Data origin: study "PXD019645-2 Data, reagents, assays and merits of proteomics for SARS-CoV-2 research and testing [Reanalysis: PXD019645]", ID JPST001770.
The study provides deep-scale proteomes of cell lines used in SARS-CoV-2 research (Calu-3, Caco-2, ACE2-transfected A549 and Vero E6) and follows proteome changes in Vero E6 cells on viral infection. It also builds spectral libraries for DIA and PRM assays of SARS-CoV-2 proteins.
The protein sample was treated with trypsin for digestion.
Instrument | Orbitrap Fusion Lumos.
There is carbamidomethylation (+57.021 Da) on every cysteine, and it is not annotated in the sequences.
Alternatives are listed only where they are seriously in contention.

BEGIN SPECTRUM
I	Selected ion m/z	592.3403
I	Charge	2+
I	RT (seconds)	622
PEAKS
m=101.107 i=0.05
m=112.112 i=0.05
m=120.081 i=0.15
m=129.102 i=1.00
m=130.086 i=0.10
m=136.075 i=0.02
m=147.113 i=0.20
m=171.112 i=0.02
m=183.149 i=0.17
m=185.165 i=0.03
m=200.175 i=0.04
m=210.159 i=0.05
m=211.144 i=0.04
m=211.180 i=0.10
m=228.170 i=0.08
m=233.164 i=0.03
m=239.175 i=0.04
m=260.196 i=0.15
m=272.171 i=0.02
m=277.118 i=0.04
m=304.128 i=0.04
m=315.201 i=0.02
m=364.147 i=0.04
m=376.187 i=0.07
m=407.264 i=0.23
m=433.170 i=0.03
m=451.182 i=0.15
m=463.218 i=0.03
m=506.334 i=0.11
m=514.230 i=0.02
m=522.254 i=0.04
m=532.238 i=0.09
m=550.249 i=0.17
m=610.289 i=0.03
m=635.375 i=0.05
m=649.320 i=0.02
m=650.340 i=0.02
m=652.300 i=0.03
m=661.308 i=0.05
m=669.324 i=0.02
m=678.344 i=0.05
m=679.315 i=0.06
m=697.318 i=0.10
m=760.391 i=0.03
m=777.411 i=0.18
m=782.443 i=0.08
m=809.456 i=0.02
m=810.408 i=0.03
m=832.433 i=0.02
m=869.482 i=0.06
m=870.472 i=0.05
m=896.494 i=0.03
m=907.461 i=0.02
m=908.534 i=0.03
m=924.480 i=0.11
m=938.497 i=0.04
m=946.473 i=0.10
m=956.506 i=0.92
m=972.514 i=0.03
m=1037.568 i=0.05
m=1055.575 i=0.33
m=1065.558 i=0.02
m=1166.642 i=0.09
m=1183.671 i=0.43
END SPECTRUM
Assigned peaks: {"y1": 147.113, "y2": 260.196, "y3": 407.264, "y4": 506.334, "y5": 635.375, "y6": 782.443, "y7": 869.482, "y8": 956.506, "y9": 1055.575, "b2": 228.170, "b3": 315.201, "b6": 678.344, "b7": 777.411, "b8": 924.480, "b9": 1037.568, "y1-H2O": 129.102, "y1-NH3": 130.086, "y8-H2O": 938.497, "b2-H2O": 210.159, "b2-NH3": 211.144, "b7-NH3": 760.391, "b8-NH3": 907.461, "a1": 101.107, "a2": 200.175, "prec": 1183.671, "int. FE": 277.118, "int. SFE": 364.147, "int. FEV": 376.187, "int. SSFE": 451.182, "int. SFEV": 463.218, "imm F": 120.081}
ID: KVSSFEVFLK (99%)
Theoretical neutral mass: 1182.6649 Da; Explained intensity: 75%; Bond coverage: 9 of 9; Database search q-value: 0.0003; Residues whose order the peaks leave open: none